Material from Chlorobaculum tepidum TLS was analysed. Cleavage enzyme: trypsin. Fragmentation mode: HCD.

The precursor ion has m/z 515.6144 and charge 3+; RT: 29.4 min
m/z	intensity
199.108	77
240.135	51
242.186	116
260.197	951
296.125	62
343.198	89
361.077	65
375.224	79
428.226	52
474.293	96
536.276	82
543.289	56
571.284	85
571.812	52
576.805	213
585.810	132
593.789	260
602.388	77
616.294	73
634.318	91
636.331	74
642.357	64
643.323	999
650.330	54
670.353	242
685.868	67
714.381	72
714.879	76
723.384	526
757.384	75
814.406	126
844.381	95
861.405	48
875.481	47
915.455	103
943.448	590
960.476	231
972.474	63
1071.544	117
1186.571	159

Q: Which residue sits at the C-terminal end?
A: K, that is, lysine.

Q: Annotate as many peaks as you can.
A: y2-H2O = 242.186, y2 = 260.197, int(KVD) = 343.198, y3 = 375.224, b4 = 428.226, y4 = 474.293, b10^2+ = 536.276, b11-H2O^2+ = 576.805, b11^2+ = 585.810, y5 = 602.388, b12-H2O^2+ = 634.318, a6 = 642.357, b12^2+ = 643.323, b6 = 670.353, y12-H2O^2+ = 685.868, y13-H2O^2+ = 714.381, y13-H2O^2+ isotope = 714.879, y13^2+ = 723.384, b7 = 757.384, b8 = 814.406, y8 = 875.481, a9 = 915.455, b9 = 943.448, b10 = 1071.544

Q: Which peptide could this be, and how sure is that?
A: VGDRIESGEKVDIK (confidence 0.99)